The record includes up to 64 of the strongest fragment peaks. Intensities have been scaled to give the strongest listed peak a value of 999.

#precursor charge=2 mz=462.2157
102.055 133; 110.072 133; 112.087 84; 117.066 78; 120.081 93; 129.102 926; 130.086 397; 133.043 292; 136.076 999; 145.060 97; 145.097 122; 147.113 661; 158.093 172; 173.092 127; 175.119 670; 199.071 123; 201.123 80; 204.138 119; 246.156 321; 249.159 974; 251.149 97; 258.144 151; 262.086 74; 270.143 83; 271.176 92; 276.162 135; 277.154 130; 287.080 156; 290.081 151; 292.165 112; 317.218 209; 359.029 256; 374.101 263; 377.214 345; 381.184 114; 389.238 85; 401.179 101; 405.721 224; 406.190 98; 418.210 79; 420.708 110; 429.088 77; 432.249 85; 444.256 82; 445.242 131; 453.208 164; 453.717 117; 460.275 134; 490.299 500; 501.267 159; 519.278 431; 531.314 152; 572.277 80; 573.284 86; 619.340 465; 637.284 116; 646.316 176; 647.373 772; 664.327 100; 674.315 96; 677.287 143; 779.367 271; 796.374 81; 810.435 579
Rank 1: GSC(cam)EITTR [secure, 99%]
Mods: carbamidomethylation on C3 | Elemental formula: C35H62N12O15S | Bonds covered: 6 of 7 | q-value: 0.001 | From protein: Inactive rhomboid protein 2 (Rhbdf2, Q80WQ6) | Protein positions: 577-584 | Observed mass: 922.417 Da | Residues whose order the peaks leave open: G1-S2
Peak labels:
  102.055 imm. E
  112.087 imm. R-NH3
  117.066 a2
  133.043 imm. C(cam)
  145.060 b2
  158.093 y1-NH3
  175.119 y1
  276.162 y2
  287.080 b3-H2O
  377.214 y3
  381.184 y6-H2O++
  453.208 precursor-H2O++
  490.299 y4
  619.340 y5
  779.367 y6

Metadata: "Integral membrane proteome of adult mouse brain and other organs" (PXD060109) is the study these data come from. The sample comes from Mus musculus. Sample details: genotype: wild type; material: lung; extract: integral membrane fraction (carbonate-extracted); time: adult. Enzyme: trypsin.